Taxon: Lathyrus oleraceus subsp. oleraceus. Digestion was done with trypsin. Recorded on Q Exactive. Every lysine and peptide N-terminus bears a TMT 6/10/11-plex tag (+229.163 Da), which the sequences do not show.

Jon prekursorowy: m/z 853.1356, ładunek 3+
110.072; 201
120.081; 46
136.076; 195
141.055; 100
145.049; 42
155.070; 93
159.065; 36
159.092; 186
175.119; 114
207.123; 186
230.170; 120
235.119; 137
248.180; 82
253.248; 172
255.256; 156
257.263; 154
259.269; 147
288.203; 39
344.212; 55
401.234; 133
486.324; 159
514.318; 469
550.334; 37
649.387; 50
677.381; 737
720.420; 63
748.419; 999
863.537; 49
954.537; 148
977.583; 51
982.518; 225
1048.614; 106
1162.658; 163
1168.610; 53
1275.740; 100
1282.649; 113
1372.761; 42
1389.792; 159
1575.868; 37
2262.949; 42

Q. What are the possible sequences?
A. {"NGIYAPHWNINANSLLYVIR": "confident, 99%"}

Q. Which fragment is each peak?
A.
Imm-H 110.072
Imm-Y 136.076
Imm-W 159.092
y(1) 175.119
int PH-28 207.123
intact tag 230.170
int PH 235.119
y(2) 288.203
b(1) 344.212
b(2) 401.234
a(3) 486.324
b(3) 514.318
y(4) 550.334
a(4) 649.387
b(4) 677.381
a(5) 720.420
b(5) 748.419
y(7) 863.537
y(8) 977.583
y(9) 1048.614
y(10) 1162.658
b(8) 1168.610
y(11) 1275.740
b(9) 1282.649
y(12)-17 1372.761
y(12) 1389.792
y(13) 1575.868